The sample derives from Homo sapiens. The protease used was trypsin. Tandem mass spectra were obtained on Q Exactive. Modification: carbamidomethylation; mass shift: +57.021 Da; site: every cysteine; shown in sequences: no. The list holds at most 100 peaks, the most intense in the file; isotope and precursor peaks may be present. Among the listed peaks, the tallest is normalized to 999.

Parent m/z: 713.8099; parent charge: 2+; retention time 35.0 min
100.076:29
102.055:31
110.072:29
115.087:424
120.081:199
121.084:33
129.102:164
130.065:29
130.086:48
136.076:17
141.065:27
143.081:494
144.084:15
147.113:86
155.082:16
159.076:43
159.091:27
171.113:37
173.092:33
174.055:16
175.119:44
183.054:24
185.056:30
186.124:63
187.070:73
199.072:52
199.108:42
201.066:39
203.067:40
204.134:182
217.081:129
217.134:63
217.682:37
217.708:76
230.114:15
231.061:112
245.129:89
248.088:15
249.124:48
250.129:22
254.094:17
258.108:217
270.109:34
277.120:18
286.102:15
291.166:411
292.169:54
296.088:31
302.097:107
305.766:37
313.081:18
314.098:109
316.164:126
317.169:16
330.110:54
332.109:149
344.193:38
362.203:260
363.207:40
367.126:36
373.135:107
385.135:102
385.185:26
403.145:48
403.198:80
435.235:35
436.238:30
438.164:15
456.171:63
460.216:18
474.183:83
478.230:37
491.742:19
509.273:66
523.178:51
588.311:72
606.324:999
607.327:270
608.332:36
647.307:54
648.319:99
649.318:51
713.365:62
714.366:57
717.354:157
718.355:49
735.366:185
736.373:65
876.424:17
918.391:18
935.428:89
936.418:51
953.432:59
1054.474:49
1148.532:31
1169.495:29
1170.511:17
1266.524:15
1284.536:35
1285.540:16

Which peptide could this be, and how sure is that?
AADDTW[Dioxidation]EPFASGK (0.90)

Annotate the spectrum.
* 606.324 = y6
* 143.081 = b2
* 115.087 = a2
* 291.166 = y3
* 607.327 = y6 isotope
* 362.203 = y4
* 258.108 = b3
* 120.081 = immonium F
* 735.366 = y7
* 204.134 = y2
* 129.102 = y1-H2O
* 717.354 = y7-H2O
* 332.109 = internal DDT
* 217.081 = internal DT
* 316.164 = internal PFA
* 231.061 = internal DD
* 314.098 = internal DDT-H2O
* 373.135 = b4
* 302.097 = internal ADD
* 245.129 = internal PF
* 935.428 = y8-H2O
* 147.113 = y1
* 474.183 = b5
* 403.198 = internal PFAS
* 187.070 = internal AD
* 588.311 = y6-H2O
* 509.273 = y5
* 736.373 = y7 isotope
* 186.124 = y2-H2O
* 217.134 = internal PF-CO
* 456.171 = b5-H2O
* 953.432 = y8
* 292.169 = y3 isotope
* 199.072 = internal DT-H2O
* 936.418 = y8-NH3
* 1054.474 = y9
* 718.355 = y7-H2O isotope
* 130.086 = y1-NH3
* 403.145 = internal ADDT
* 159.076 = internal AS
* 363.207 = y4 isotope
* 203.067 = internal DD-CO
* 344.193 = y4-H2O
* 608.332 = y6 2nd isotope
* 1284.536 = y11
* 121.084 = immonium F isotope
* 102.055 = immonium E
* 141.065 = internal AS-H2O
* 159.091 = immonium W
* 460.216 = internal PFASG
* 317.169 = internal PFA isotope
* 1285.540 = y11 isotope
* 144.084 = b2 isotope
* 1266.524 = y11-H2O
* 230.114 = a3